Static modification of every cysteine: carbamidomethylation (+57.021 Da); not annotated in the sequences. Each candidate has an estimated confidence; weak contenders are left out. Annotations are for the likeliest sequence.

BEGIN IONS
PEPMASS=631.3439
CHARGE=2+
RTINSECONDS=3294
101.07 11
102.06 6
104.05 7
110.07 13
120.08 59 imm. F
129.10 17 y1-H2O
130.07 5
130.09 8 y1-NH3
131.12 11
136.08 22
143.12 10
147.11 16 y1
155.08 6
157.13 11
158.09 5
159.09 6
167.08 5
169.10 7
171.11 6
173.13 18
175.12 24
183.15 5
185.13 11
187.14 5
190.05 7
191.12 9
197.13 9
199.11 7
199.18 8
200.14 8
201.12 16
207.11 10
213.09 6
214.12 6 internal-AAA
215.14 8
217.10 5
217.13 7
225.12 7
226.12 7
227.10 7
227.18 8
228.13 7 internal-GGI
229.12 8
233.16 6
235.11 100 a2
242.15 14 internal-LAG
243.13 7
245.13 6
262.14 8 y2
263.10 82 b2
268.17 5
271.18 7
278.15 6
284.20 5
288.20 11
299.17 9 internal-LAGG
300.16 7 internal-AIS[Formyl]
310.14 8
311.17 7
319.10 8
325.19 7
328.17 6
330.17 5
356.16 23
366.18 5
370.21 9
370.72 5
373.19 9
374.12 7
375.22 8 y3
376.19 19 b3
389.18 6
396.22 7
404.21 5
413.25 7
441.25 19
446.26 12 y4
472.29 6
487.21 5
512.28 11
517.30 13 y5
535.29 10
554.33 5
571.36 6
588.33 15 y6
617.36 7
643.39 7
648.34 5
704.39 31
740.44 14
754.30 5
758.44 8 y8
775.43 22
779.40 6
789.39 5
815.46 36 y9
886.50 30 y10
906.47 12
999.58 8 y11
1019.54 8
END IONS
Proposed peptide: DFLAGGIAAAIS[Formyl]K 0.90
Modifications: formylation on S12 | Monoisotopic mass: 1260.6714 Da | Precursor error: +1.5 ppm | Cleavages seen: 10 of 12 | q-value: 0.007 | Order not shown by the fragments: D1-F2, G6-I7

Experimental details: Experimental condition: material: SDS-PAGE gel band of immunoprecipitate; treatment: immunoprecipitation with monoclonal antibody; extract: antibody pull-down, in-gel digest. Proteins were proteolysed with trypsin. For these spectra the fragmentation method was HCD.